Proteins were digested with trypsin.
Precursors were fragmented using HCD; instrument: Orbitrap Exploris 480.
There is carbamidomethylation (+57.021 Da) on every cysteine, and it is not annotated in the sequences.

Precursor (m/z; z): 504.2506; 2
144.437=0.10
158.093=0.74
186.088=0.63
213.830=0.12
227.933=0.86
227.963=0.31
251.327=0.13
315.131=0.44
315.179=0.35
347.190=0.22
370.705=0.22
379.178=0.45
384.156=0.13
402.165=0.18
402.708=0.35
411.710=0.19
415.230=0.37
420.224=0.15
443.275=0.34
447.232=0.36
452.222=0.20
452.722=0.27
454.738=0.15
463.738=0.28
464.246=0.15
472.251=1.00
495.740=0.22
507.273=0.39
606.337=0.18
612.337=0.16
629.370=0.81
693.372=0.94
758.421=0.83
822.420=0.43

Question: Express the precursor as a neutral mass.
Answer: 1006.487 Da, the result of (m/z minus 1.00728) times 2.

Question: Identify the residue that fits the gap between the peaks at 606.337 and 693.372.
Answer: The peaks are 87.035 apart, matching serine (S) with residue mass 87.032.

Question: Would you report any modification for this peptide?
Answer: Yes. The peptide carries the following: oxidation on M8.

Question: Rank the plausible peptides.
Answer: NAESVKGM[+15.9949]R [0.99]

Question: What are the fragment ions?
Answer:
379.18	y3
507.27	y4
606.34	y5
693.37	y6
347.19	y6 2+
822.42	y7
411.71	y7 2+
447.23	y8 2+
186.09	b2
315.13	b3
402.17	b4
315.18	y3-CH4SO
443.28	y4-CH4SO
629.37	y6-CH4SO
758.42	y7-CH4SO
402.71	y7-H2O 2+
415.23	y8-CH4SO 2+
384.16	b4-H2O
158.09	a2
472.25	precursor-CH4SO 2+
495.74	precursor-NH3 2+

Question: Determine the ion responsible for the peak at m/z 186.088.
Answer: It is b2 at m/z 186.088: the first 2 residues (NA), charge 1+.

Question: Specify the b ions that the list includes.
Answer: b2, b3 and b4.